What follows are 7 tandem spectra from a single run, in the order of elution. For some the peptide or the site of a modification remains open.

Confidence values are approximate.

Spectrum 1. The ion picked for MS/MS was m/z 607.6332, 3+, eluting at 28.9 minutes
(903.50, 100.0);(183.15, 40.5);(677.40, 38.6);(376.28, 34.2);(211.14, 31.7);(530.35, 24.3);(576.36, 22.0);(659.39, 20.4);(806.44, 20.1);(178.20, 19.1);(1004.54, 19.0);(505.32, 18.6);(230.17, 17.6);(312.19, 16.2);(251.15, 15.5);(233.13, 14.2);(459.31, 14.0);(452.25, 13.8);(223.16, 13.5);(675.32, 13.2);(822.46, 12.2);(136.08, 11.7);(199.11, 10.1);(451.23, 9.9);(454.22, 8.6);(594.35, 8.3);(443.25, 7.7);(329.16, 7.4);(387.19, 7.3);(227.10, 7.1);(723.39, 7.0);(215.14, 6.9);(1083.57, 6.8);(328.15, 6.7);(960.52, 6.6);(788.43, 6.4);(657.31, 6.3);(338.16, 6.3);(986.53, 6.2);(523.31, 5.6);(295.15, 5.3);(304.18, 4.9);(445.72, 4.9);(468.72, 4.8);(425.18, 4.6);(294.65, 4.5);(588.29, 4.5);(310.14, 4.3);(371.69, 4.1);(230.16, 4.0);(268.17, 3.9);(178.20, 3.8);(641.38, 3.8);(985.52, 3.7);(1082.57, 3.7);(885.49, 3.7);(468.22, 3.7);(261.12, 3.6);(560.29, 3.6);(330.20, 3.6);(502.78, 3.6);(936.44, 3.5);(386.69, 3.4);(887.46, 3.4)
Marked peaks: 376.28 -> y1, 523.31 -> y2, 594.35 -> y3, 723.39 -> y4, 251.15 -> b2, 451.23 -> b4, 588.29 -> b5, 294.65 -> b5²⁺, 675.32 -> b6, 338.16 -> b6²⁺, 386.69 -> b7²⁺, 468.22 -> b8²⁺, 459.31 -> y2-CH4SO, 530.35 -> y3-CH4SO, 659.39 -> y4-CH4SO, 822.46 -> y5-CH4SO, 985.52 -> y6-CH4SO, 1082.57 -> y7-CH4SO, 304.18 -> b3-H2O, 657.31 -> b6-H2O, 329.16 -> b6-H2O²⁺, 223.16 -> a2, 560.29 -> a5, 425.18 -> internal AEHS, 136.08 -> imm. Y, 230.17 -> intact tag
Sequence: HLAEHSPYYEAM(ox)K(tmt), high, 99%
PTMs: oxidation on M12 and a TMT 6/10/11-plex tag on K13
Elemental formula: C79[13C]4H122N19[15N]O24S
Calculated mass: 1819.8766 Da
Organism: Mus musculus
Neutral mass: 1819.878 Da

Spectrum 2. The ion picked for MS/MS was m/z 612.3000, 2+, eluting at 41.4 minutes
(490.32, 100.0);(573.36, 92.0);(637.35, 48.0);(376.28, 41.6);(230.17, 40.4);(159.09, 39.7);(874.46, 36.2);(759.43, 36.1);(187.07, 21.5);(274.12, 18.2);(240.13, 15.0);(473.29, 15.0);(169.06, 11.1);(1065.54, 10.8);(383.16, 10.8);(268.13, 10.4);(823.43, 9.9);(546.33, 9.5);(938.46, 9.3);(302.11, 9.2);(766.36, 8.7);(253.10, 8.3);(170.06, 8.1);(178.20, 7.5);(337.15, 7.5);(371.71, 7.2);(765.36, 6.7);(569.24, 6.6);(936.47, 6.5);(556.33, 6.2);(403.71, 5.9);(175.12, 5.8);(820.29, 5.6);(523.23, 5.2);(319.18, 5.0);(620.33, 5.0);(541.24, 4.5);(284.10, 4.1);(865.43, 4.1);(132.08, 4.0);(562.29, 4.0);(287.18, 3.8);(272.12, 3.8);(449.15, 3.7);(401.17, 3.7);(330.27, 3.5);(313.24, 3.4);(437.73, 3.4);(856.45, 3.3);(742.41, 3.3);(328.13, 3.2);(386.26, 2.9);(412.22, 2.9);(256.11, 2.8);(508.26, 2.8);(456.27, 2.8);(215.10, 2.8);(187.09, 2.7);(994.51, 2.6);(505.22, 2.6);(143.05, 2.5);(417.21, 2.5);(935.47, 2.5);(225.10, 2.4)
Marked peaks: 376.28 -> y1, 490.32 -> y2, 637.35 -> y3, 823.43 -> y4, 412.22 -> y4²⁺, 938.46 -> y5, 187.07 -> b2, 401.17 -> b4, 473.29 -> y2-NH3, 573.36 -> y3-CH4SO, 620.33 -> y3-NH3, 759.43 -> y4-CH4SO, 403.71 -> y4-NH3²⁺, 874.46 -> y5-CH4SO, 169.06 -> b2-H2O, 268.13 -> b3-H2O, 383.16 -> b4-H2O, 569.24 -> b5-H2O, 215.10 -> internal VD, 272.12 -> internal GVD, 274.12 -> internal DW-CO, 302.11 -> internal DW, 449.15 -> internal DWM(ox), 159.09 -> imm. W, 230.17 -> intact tag
Sequence: EGVDWM(ox)NK(tmt), high, 99%
PTMs: oxidation on M6 and a TMT 6/10/11-plex tag on K8
Elemental formula: C50[13C]4H83N12[15N]O17S
Calculated mass: 1222.5855 Da
Organism: Mus musculus
Neutral mass: 1222.585 Da

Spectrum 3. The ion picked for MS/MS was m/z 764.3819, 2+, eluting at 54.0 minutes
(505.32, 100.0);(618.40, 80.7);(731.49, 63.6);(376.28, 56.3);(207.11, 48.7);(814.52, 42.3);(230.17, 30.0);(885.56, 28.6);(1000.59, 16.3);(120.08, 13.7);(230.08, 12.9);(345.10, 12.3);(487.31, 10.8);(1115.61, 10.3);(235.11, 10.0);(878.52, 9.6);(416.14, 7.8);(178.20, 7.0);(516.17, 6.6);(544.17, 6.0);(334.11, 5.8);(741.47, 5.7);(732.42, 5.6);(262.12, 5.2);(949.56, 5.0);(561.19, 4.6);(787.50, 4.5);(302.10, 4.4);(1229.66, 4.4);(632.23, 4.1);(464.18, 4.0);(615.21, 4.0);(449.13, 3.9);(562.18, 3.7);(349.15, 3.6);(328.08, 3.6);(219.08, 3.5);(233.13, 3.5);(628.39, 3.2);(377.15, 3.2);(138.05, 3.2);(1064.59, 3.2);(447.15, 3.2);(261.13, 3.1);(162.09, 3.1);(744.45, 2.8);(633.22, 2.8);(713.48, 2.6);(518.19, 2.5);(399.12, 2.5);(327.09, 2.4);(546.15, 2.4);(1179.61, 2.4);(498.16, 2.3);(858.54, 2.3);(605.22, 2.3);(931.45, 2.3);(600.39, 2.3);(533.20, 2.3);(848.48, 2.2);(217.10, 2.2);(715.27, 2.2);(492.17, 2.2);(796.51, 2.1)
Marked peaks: 376.28 -> y1, 505.32 -> y2, 618.40 -> y3, 731.49 -> y4, 878.52 -> y5, 949.56 -> y6, 1064.59 -> y7, 1179.61 -> y8, 235.11 -> b2, 349.15 -> b3, 464.18 -> b4, 487.31 -> y2-H2O, 600.39 -> y3-H2O, 713.48 -> y4-H2O, 814.52 -> y5-CH4SO, 885.56 -> y6-CH4SO, 1000.59 -> y7-CH4SO, 1115.61 -> y8-CH4SO, 1229.66 -> y9-CH4SO, 217.10 -> b2-H2O, 447.15 -> b4-NH3, 561.19 -> b5-H2O, 562.18 -> b5-NH3, 632.23 -> b6-H2O, 633.22 -> b6-NH3, 207.11 -> a2, 219.08 -> internal AM(ox), 230.08 -> internal ND, 261.13 -> internal M(ox)L, 262.12 -> internal FN, 302.10 -> internal DDA, 334.11 -> internal DAM(ox), 345.10 -> internal NDD, 377.15 -> internal FND, 416.14 -> internal NDDA, 449.13 -> internal DDAM(ox), 492.17 -> internal FNDD, 120.08 -> imm. F, 230.17 -> intact tag
Sequence: SFNDDAM(ox)LIEK(tmt), high, 99%
PTMs: oxidation on M7 and a TMT 6/10/11-plex tag on K11
Elemental formula: C63[13C]4H107N14[15N]O23S
Calculated mass: 1526.7490 Da
Organism: Mus musculus
Neutral mass: 1526.749 Da

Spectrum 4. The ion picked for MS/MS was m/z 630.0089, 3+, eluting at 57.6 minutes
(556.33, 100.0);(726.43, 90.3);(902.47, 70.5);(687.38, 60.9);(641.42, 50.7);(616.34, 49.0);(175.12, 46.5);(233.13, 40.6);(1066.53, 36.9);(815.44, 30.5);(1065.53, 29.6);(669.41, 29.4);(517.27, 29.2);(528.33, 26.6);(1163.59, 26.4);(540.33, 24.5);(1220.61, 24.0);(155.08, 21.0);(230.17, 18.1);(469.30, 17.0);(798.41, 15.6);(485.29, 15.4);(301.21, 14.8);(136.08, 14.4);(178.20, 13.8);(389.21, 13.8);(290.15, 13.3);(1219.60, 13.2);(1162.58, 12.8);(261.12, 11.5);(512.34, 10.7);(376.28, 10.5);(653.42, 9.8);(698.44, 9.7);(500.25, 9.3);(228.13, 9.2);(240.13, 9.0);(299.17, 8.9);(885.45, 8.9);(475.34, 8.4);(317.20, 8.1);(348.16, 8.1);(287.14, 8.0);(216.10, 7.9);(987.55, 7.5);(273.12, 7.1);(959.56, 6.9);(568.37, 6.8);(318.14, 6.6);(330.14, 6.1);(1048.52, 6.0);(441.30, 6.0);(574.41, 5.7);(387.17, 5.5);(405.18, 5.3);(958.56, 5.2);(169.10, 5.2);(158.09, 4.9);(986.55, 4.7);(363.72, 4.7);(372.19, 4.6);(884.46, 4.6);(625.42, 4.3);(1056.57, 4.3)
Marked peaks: 175.12 -> y1, 290.15 -> y2, 389.21 -> y3, 517.27 -> y4, 616.34 -> y5, 687.38 -> y6, 815.44 -> y7, 902.47 -> y8, 1065.53 -> y9, 1162.58 -> y10, 1219.60 -> y11, 301.21 -> b1, 485.29 -> b3, 556.33 -> b4, 669.41 -> b5, 726.43 -> b6, 986.55 -> b8, 158.09 -> y1-NH3, 273.12 -> y2-NH3, 372.19 -> y3-NH3, 500.25 -> y4-NH3, 798.41 -> y7-NH3, 884.46 -> y8-H2O, 885.45 -> y8-NH3, 528.33 -> a4, 641.42 -> a5, 698.44 -> a6, 958.56 -> a8, 155.08 -> internal GP, 216.10 -> internal SQ, 228.13 -> internal VQ, 233.13 -> internal PY-CO, 261.12 -> internal PY, 287.14 -> internal SQA, 299.17 -> internal QAV, 318.14 -> internal GPY, 330.14 -> internal PYS-H2O, 348.16 -> internal PYS, 405.18 -> internal GPYS, 136.08 -> imm. Y, 230.17 -> intact tag, 1066.53 -> y9 iso1
Sequence: (tmt)-AP(ox)AAIGPYSQAVQVDR, medium, 70%
Neutral mass: 1887.005 Da

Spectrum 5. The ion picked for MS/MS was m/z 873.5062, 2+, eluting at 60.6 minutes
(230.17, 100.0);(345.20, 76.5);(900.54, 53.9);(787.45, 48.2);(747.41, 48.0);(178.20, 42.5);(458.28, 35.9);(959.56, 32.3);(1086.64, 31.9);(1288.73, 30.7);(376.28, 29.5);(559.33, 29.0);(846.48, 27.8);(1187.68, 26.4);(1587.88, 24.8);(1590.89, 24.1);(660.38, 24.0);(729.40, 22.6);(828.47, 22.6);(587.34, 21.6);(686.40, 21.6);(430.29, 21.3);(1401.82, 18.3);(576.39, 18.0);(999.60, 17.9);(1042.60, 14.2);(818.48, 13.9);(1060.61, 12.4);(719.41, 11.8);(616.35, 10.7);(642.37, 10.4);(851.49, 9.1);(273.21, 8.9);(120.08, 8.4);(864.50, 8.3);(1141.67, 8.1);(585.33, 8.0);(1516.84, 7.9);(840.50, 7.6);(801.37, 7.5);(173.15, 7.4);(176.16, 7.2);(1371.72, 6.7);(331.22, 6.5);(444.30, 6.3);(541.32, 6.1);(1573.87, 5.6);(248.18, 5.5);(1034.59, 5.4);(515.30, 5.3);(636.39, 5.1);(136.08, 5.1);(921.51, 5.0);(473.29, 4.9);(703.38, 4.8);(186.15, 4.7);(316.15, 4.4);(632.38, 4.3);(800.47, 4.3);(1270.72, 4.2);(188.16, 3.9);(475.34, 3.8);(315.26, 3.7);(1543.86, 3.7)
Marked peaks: 376.28 -> y1, 473.29 -> y2, 587.34 -> y3, 686.40 -> y4, 787.45 -> y5, 900.54 -> y6, 999.60 -> y7, 1086.64 -> y8, 1187.68 -> y9, 1288.73 -> y10, 1401.82 -> y11, 345.20 -> b1, 458.28 -> b2, 559.33 -> b3, 660.38 -> b4, 747.41 -> b5, 846.48 -> b6, 959.56 -> b7, 1060.61 -> b8, 585.33 -> y9-H2O²⁺, 1270.72 -> y10-H2O, 541.32 -> b3-H2O, 642.37 -> b4-H2O, 729.40 -> b5-H2O, 828.47 -> b6-H2O, 1042.60 -> b8-H2O, 1141.67 -> b9-H2O, 430.29 -> a2, 632.38 -> a4, 719.41 -> a5, 818.48 -> a6, 864.50 -> precursor-H2O²⁺, 230.17 -> intact tag
Sequence: (tmt)-DITTSVLTVNN(-nh3)K(tmt), low, 60%; else (tmt)-DITTSVLTVN(-nh3)NK(tmt), very low, 15%
Positional isomers that this scan does not fully resolve.
Neutral mass: 1744.998 Da

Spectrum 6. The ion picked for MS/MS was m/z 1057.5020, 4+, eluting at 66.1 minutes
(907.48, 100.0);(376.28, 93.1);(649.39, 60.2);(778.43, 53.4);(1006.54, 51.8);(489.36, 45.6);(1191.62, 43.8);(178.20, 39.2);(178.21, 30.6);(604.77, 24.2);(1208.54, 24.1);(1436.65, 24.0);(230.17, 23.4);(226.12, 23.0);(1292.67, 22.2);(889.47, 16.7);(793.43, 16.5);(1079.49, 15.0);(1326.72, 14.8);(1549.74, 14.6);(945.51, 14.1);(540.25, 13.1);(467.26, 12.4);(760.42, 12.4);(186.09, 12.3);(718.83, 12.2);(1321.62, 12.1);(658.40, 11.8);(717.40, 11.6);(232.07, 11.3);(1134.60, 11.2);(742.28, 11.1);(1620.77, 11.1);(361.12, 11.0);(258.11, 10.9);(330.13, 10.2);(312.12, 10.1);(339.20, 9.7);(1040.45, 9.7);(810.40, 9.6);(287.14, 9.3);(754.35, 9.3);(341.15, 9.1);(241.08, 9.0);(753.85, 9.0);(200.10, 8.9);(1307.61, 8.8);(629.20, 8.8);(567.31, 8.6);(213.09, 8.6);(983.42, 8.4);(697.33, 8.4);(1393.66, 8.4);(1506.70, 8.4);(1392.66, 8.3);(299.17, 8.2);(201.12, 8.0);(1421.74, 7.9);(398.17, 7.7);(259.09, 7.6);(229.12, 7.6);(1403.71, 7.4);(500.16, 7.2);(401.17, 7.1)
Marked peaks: 376.28 -> y1, 489.36 -> y2, 649.39 -> y3, 778.43 -> y4, 907.48 -> y5, 1006.54 -> y6, 1134.60 -> y7, 1191.62 -> y8, 1292.67 -> y9, 229.12 -> b2, 567.31 -> b5, 945.51 -> b8, 1307.61 -> b11, 1436.65 -> b12, 718.83 -> b12²⁺, 1549.74 -> b13, 1620.77 -> b14, 760.42 -> y4-H2O, 889.47 -> y5-H2O, 1403.71 -> y10-NH3, 201.12 -> a2, 186.09 -> internal AN, 200.10 -> internal AQ, 213.09 -> internal DP, 226.12 -> internal PQ, 232.07 -> internal C(cam)A, 241.08 -> internal EE-H2O, 258.11 -> internal QE, 259.09 -> internal EE, 287.14 -> internal QTG, 299.17 -> internal IAN, 312.12 -> internal AEE-H2O, 330.13 -> internal AEE, 339.20 -> internal PQL, 341.15 -> internal DPQ, 361.12 -> internal C(cam)AE, 401.17 -> internal AEEA, 467.26 -> internal PQLQ, 500.16 -> internal HC(cam)SD, 717.40 -> internal PQLQLH, 230.17 -> intact tag
Sequence: LDPQLQLHC(cam)SDEIANLC(cam)AEEAAAQEQTGQVEEC(cam)LK(tmt), fairly high, 90%
PTMs: carbamidomethylation on C9, carbamidomethylation on C17, carbamidomethylation on C33 and a TMT 6/10/11-plex tag on K35
Elemental formula: C172[13C]4H285N48[15N]O65S3
Calculated mass: 4225.9769 Da
Organism: Mus musculus
Neutral mass: 4225.979 Da

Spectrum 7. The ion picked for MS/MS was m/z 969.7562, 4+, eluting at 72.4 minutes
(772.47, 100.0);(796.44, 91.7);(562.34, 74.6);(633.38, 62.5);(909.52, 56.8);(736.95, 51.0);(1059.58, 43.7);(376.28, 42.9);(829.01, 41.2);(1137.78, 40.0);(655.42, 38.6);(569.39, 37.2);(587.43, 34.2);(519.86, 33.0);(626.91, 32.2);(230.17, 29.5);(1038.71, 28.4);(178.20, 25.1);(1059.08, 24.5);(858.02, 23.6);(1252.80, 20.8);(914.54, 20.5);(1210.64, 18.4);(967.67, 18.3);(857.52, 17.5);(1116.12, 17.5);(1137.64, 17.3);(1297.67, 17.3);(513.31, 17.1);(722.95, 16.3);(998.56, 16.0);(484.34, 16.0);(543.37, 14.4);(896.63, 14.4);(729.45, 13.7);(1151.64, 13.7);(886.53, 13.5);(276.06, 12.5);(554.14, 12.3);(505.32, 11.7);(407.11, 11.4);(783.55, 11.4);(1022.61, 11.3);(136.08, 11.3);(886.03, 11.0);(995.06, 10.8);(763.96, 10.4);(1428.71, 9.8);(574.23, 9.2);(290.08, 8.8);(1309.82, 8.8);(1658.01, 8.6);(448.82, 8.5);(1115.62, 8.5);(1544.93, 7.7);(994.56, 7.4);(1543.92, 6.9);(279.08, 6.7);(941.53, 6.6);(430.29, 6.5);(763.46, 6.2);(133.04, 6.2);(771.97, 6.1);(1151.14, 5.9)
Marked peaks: 376.28 -> y1, 505.32 -> y2, 562.34 -> y3, 633.38 -> y4, 796.44 -> y5, 909.52 -> y6, 1022.61 -> y7, 1137.64 -> y8, 1297.67 -> y9, 1428.71 -> y10, 587.43 -> b1, 783.55 -> b3, 896.63 -> b4, 448.82 -> b4²⁺, 967.67 -> b5, 484.34 -> b5²⁺, 1038.71 -> b6, 519.86 -> b6²⁺, 1137.78 -> b7, 569.39 -> b7²⁺, 1252.80 -> b8, 626.91 -> b8²⁺, 1309.82 -> b9, 655.42 -> b9²⁺, 736.95 -> b10²⁺, 1543.92 -> b11, 772.47 -> b11²⁺, 829.01 -> b12²⁺, 857.52 -> b13²⁺, 886.03 -> b14²⁺, 914.54 -> b15²⁺, 994.56 -> b16²⁺, 1059.08 -> b17²⁺, 1115.62 -> b18²⁺, 1151.14 -> b19²⁺, 763.46 -> b11-H2O²⁺, 276.06 -> internal C(cam)D, 279.08 -> internal M(ox)M, 290.08 -> internal C(cam)E, 407.11 -> internal MC(cam)D, 554.14 -> internal M(ox)MC(cam)D, 133.04 -> imm. C(cam), 136.08 -> imm. Y, 230.17 -> intact tag, 763.96 -> b11-H2O²⁺ iso1, 858.02 -> b13²⁺ iso1, 886.53 -> b14²⁺ iso1, 995.06 -> b16²⁺ iso1, 1059.58 -> b17²⁺ iso1, 1116.12 -> b18²⁺ iso1, 1151.64 -> b19²⁺ iso1, 1544.93 -> b11 iso1
Sequence: (tmt)-K(tmt)PVIAAVN(deam)GYALGGGC(cam)ELAM(ox)MC(cam)DIIYAGEK(tmt), fairly high, 90%; else (tmt)-K(tmt)PVIAAVN(deam)GYALGGGC(cam)ELAMM(ox)C(cam)DIIYAGEK(tmt), very low, 10%
Positional isomers that this scan does not fully resolve.
PTMs: a TMT 6/10/11-plex tag on the N-terminus, a TMT 6/10/11-plex tag on K1, deamidation on N8, carbamidomethylation on C16, oxidation on M20, carbamidomethylation on C22 and a TMT 6/10/11-plex tag on K30
Elemental formula: C162[13C]12H282N37[15N]3O50S4
Calculated mass: 3874.9950 Da
Organism: Mus musculus
Neutral mass: 3874.996 Da

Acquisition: Sample organism: Mus musculus. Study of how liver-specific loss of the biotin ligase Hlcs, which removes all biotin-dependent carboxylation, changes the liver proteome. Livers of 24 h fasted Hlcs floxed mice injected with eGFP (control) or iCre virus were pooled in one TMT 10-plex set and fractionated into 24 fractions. The sample: run type: fraction series; material: liver; genotype: Hlcs floxed; time: 24 h fasted; tmt mix: eGFP-injected control and iCre-injected Hlcs liver knockout; fraction: 10. Digestion protease: trypsin. Fragmentation was carried out by HCD, with Orbitrap Fusion Lumos as the instrument.